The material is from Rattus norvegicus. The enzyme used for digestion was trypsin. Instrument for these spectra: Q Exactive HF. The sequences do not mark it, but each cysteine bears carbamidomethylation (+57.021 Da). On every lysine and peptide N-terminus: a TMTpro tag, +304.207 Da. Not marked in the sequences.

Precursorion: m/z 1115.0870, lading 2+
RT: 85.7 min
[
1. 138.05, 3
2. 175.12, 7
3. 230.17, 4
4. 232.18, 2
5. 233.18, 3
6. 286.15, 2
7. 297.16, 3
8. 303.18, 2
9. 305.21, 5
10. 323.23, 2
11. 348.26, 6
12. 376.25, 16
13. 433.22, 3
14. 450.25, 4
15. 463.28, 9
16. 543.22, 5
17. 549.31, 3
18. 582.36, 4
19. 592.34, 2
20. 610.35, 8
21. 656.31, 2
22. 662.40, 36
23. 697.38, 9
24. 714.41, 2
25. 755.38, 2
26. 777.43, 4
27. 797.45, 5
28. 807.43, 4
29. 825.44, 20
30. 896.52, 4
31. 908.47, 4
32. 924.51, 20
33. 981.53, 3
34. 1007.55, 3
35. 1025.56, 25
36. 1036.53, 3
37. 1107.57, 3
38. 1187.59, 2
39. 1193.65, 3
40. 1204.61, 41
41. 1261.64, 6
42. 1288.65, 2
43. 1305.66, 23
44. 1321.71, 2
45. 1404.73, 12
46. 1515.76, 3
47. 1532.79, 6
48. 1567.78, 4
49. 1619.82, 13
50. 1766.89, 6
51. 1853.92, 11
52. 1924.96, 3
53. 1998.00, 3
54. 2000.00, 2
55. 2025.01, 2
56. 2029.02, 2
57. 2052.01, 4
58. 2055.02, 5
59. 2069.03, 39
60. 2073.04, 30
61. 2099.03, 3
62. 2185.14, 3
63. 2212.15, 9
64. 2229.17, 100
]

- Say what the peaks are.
  175.12: y1+ +R, 303.18: y2+ +Q, 450.25: y3+ +F, 549.31: y4+ +V, 662.40: y5+ +L, 777.43: y6+ +D, 908.47: y7+ +M, 1036.53: y8+ +Q, 1107.57: y9+ +A, 1204.61: y10+ +P, 1305.66: y11+ +T, 1404.73: y12+ +V, 1532.79: y13+ +Q, 1619.82: y14+ +S, 1766.89: y15+ +F, 1853.92: y16+ +S, 376.25: b1+ +A, 463.28: b2+ +S, 610.35: b3+ +F, 697.38: b4+ +S, 825.44: b5+ +Q, 924.51: b6+ +V, 1025.56: b7+ +T, 1193.65: b9+ +PA, 1321.71: b10+ +Q, 1567.78: b12+ +MD, 286.15: y2-NH3+, 433.22: y3-NH3+, 1187.59: y10-NH3+, 1288.65: y11-NH3+, 1515.76: y13-NH3+, 592.34: b3-H2O+, 807.43: b5-H2O+, 1007.55: b7-H2O+, 348.26: a1+, 582.36: a3+, 797.45: a5+, 896.52: a6+, 2229.17: prec+, 297.16: internal-PAQ, 543.22: internal-PAQMD, 656.31: internal-PAQMDL, 305.21: whole tag

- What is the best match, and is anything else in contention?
  1. ASFSQVTPAQMDLVFQR, 0.99

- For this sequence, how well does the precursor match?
  Compared with the calculated m/z (1115.0865), the error amounts to +0.5 ppm.